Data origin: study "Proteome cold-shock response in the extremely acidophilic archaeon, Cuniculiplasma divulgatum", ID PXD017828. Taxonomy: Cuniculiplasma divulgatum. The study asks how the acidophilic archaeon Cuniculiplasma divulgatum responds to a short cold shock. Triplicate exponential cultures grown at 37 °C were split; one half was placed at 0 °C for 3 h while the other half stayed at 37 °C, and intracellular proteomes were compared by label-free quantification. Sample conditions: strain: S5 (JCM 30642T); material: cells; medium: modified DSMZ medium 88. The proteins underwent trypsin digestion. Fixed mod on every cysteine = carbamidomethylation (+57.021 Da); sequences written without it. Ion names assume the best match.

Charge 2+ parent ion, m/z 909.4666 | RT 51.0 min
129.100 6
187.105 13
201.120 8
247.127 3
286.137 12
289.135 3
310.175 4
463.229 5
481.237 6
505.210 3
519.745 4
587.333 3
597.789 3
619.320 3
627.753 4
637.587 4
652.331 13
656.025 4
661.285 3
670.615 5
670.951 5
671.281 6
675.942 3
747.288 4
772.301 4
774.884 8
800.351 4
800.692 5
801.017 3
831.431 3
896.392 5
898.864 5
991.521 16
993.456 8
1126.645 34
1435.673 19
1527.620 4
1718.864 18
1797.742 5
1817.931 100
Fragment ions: 129.100: a2 | 310.175: y2 | 774.884: y13 2+ | 831.431: y14 2+ | 896.392: y7 | 993.456: y8 | 1435.673: y12 | 1718.864: y15 | 1817.931: precursor
Best match: VGLINAEKPENLDDYK
Confidence: strong
Alternative assignments: n/a
Error: -1.1 ppm
Matched intensity: 46%
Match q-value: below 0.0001
Precursor neutral mass: 1816.919 Da
Order not fixed by the main ion series: N5-K8, E10-D14, Y15-K16